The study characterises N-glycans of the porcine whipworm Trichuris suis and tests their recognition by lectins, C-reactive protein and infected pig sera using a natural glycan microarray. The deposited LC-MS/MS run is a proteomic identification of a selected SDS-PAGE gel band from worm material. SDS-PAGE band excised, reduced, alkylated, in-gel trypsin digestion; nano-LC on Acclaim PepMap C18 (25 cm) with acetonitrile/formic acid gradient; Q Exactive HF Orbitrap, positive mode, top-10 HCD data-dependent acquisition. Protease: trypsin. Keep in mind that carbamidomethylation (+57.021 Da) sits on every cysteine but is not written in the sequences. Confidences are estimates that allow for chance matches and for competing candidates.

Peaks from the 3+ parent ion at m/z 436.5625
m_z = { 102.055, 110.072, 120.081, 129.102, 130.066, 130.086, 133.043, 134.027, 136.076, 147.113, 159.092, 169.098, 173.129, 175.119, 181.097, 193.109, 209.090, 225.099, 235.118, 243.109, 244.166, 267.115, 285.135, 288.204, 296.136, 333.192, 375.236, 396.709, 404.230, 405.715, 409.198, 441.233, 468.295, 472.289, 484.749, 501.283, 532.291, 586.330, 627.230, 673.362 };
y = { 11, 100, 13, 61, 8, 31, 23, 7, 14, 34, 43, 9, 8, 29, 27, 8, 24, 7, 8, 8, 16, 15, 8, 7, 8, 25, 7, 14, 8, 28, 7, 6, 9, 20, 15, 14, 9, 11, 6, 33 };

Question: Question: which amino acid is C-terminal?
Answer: Arginine, R.

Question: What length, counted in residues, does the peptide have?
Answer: Its length is 12 residues.

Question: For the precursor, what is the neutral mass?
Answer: Using (m/z − 1.00728) × 3, the mass is 1306.666 Da.

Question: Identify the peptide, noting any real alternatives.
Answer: EPISAHSNPSIR 99%

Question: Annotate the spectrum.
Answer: 175.119: y1 +R, 288.204: y2 +I, 375.236: y3 +S, 472.289: y4 +P, 586.330: y5 +N, 673.362: y6 +S, 405.715: y7^2 +H, 441.233: y8^2 +A, 484.749: y9^2 +S, 396.709: y7-18^2, 532.291: y10-18^2, 209.090: b2-18, 102.055: a1, 225.099: int. HS, 296.136: int. SAH, 110.072: imm. H